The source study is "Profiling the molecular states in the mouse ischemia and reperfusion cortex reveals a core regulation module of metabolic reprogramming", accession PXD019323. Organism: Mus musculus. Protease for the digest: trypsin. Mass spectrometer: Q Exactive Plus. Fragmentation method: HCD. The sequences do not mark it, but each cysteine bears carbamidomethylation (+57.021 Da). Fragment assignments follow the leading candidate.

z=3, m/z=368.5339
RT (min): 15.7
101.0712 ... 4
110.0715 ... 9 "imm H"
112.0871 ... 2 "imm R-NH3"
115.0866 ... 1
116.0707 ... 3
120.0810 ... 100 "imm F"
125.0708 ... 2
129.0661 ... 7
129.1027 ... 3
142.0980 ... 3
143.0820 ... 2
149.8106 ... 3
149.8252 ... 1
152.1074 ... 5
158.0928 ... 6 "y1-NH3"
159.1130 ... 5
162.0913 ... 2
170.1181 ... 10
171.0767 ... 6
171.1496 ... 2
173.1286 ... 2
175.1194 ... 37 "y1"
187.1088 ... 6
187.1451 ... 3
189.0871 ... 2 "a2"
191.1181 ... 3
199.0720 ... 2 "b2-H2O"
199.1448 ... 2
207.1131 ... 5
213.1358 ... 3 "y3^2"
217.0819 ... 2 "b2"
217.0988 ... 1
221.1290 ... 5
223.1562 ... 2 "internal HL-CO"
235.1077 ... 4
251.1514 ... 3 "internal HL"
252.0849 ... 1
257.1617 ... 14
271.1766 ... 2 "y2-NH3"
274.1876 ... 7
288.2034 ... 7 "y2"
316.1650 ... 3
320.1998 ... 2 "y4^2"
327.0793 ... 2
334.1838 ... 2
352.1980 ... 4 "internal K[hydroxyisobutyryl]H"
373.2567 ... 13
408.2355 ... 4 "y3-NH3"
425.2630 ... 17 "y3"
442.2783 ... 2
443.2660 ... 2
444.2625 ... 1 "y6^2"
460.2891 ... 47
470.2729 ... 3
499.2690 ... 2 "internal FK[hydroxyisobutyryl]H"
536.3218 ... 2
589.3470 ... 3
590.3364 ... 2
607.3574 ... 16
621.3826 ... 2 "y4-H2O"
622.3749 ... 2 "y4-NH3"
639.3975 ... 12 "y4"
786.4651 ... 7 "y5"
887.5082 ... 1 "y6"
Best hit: TDTFK[hydroxyisobutyryl]HLR [90%]
Modified residues: hydroxyisobutyrylation on K5
Molecular formula: C49H78N14O15
Theoretical neutral mass: 1102.5771 Da
Mass error: +2.5 ppm
Explained intensity: 53%
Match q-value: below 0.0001
From protein: Leucine-rich repeat-containing protein 4B (Lrrc4b, P0C192)
Position in protein: 105-112
Organism: Mus musculus
Measured neutral mass: 1102.580 Da